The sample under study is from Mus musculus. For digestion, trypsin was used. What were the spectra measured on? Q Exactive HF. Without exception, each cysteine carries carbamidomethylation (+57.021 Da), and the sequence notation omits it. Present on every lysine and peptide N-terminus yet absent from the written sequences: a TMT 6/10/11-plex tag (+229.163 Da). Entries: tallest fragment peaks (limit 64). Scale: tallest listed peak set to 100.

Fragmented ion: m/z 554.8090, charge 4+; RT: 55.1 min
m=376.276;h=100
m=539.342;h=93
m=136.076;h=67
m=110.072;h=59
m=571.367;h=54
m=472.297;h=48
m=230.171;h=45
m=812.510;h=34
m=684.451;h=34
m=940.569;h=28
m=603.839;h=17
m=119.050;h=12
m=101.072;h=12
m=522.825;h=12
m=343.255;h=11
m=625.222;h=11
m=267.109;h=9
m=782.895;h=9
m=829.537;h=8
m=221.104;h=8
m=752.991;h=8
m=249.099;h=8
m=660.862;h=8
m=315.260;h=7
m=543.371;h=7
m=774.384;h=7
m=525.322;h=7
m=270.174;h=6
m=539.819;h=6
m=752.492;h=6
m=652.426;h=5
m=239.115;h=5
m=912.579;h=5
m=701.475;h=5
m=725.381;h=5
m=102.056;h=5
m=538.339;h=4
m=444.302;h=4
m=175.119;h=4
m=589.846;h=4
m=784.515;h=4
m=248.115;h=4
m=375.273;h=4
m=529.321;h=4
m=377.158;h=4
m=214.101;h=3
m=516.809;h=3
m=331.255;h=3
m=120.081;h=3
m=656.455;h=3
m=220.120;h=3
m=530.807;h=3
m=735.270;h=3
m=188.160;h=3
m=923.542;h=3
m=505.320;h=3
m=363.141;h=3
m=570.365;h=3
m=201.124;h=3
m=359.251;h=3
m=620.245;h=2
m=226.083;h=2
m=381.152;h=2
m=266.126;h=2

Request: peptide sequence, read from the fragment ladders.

At charge 4+, a precursor m/z of 554.8090 gives a neutral mass of 2215.207 Da.

y series, C-terminal residue first, counted from water plus a proton (19.018):
y1 376.276: +357.258 = K(+229.16)
y2 539.342: +163.066 = Y
y3 652.426: +113.084 = L/I
The last y ion falls 1563.79 short of MH+, which corresponds to a gap that this step does not resolve

The b series is read from the N-terminus and starts from a proton (1.007):
b1 343.255: +342.248 = L/I with the terminal +229.16
b2 472.297: +129.042 = E
b3 571.367: +99.070 = V
b4 684.451: +113.084 = L/I
b5 812.510: +128.059 = Q
b6 940.569: +128.059 = Q

Across the two ladders, b 940.569 to the complement of y 652.426: 624.23 = a gap that this step does not resolve

Combined: LEVLQQ<624.23>LYK. These steps give only the mass of each gap. Each L may be isoleucine.

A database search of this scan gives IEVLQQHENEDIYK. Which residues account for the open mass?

624.23 Da is HENED, whose residues add up to 624.214.
Total: 2215.189 Da calculated, 2215.207 Da from the precursor.

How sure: confident
Assignments: 376.276 y1 +K, 539.342 y2 +Y, 270.174 y2++, 652.426 y3 +I, 343.255 b1 +I, 472.297 b2 +E, 571.367 b3 +V, 684.451 b4 +L, 812.510 b5 +Q, 940.569 b6 +Q, 603.839 b8++ +HE, 660.862 b9++ +N, 725.381 b10++ +E, 782.895 b11++ +D, 359.251 y1-NH3, 923.542 b6-NH3, 530.807 b7-NH3++, 774.384 b11-NH3++, 315.260 a1, 444.302 a2, 543.371 a3, 656.455 a4, 784.515 a5, 912.579 a6, 239.115 internal HE-CO, 249.099 internal HE-H2O, 266.126 internal QH, 267.109 internal HE, 363.141 internal HEN-H2O, 381.152 internal HEN, 101.072 immonium Q, 102.056 immonium E, 110.072 immonium H, 136.076 immonium Y, 230.171 cleaved tag